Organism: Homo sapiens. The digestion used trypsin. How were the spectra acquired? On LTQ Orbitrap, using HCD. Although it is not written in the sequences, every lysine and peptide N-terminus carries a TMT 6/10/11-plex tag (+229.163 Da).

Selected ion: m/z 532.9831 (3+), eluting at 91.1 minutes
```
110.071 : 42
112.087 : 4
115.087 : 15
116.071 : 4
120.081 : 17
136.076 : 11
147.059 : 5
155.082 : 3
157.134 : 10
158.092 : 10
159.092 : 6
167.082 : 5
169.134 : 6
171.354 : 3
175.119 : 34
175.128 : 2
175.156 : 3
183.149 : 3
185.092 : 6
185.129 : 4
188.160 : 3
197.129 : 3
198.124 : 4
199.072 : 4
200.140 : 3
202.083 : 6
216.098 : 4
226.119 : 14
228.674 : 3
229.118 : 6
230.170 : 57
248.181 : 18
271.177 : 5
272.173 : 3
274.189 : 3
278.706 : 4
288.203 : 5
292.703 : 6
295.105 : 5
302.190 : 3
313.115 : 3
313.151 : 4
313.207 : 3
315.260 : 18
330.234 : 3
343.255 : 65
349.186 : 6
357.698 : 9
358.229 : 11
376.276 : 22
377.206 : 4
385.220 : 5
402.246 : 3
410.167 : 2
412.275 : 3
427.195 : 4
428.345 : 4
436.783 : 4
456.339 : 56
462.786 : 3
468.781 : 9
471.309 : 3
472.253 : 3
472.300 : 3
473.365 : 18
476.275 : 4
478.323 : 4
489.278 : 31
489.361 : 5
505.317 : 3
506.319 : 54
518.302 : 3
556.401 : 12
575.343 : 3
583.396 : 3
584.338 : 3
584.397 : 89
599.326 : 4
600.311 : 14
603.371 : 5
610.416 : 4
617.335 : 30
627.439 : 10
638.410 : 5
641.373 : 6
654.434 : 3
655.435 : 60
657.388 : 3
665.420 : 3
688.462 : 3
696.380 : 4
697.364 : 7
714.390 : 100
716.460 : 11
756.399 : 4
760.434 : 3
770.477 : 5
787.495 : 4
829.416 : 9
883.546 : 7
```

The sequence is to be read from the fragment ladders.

For the precursor at m/z 532.9831 in charge state 3+, the neutral mass is 1595.927 Da.

Reading from the C-terminal end, the y series starts at water plus a proton (19.018):
y1 175.119: +156.101 = R
y2 288.203: +113.084 = L/I
y3 402.246: +114.043 = N
y4 489.278: +87.032 = S
y5 617.335: +128.057 = Q
y6 714.390: +97.055 = P
y7 829.416: +115.026 = D
Final y -> MH+: 767.52 = residues left unassigned

From a start of one proton (1.007), the b ions read from the N-terminal end:
b1 343.255: +342.248 = L/I with the terminal +229.16
b2 456.339: +113.084 = L/I
b3 584.397: +128.058 = Q
b4 655.435: +71.038 = A
b6 883.546: +228.111 = a gap that could be D + L/I, or E + V, or M + P

From b 655.435, y 829.416 and the neutral mass: 113.09 = L/I

Result: LLQAIDPQSNIR, 1595.920 Da (calculated). Caveat: nothing in these steps tells L from I.

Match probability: 0.99
Peak assignments: 112.09 immonium R-NH3 | 157.13 int(AI-CO) | 158.09 y1-NH3 | 175.12 y1 | 185.13 int(AI) | 198.12 int(PQ-CO) | 202.08 int(SN) | 216.10 int(QS) | 226.12 int(PQ) | 229.12 int(ID) | 230.17 cleaved tag | 271.18 y2-NH3 | 288.20 y2 | 313.15 int(PQS) | 315.26 a1 | 343.26 b1 | 349.19 y6-NH3++ | 357.70 y6++ | 385.22 y3-NH3 | 402.25 y3 | 427.20 int(PQSN) | 428.35 a2 | 456.34 b2 | 472.25 y4-NH3 | 489.28 y4 | 556.40 a3 | 584.40 b3 | 599.33 y5-H2O | 600.31 y5-NH3 | 617.34 y5 | 627.44 a4 | 638.41 b4-NH3 | 655.44 b4 | 696.38 y6-H2O | 697.36 y6-NH3 | 714.39 y6 | 829.42 y7 | 883.55 b6